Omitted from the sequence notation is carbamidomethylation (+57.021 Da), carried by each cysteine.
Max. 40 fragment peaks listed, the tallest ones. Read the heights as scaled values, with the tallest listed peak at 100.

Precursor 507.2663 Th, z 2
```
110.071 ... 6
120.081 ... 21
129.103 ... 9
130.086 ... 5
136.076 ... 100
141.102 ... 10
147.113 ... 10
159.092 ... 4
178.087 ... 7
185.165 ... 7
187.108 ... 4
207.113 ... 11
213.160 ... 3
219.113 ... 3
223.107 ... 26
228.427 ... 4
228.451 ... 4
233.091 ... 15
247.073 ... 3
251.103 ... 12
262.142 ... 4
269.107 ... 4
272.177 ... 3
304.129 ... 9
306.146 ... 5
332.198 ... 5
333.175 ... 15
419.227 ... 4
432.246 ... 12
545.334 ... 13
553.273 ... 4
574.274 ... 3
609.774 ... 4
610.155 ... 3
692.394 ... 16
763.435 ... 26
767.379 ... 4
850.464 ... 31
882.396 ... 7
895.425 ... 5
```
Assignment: YSAFLVADK
Estimated confidence: 99%
Alternatives: -
Modified residues: none | Formula: C48H72N10O14 | Calculated monoisotopic mass: 1012.5229 Da | Error: -4.8 ppm | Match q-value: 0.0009 | Organism: Rattus norvegicus | Specificity: one end was not made by the enzyme | Order taken from the database: none
Interpreted peaks: Imm-F (120.081), y1-H2O (129.103), y1-NH3 (130.086), Imm-Y (136.076), y1 (147.113), int(LV-CO) (185.165), int(LV) (213.160), int(AF) (219.113), a2 (223.107), b2-H2O (233.091), b2 (251.103), y2 (262.142), b3-H2O (304.129), int(SAF) (306.146), int(AFL) (332.198), y3 (333.175), int(SAFL) (419.227), y4 (432.246), y5 (545.334), y6 (692.394), y7 (763.435), y8 (850.464)

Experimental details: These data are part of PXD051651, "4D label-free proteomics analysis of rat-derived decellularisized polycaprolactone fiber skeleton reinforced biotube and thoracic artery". The biological material was derived from Rattus norvegicus. Protease: trypsin. Instrument used: Orbitrap Fusion. Fragmentation used: HCD.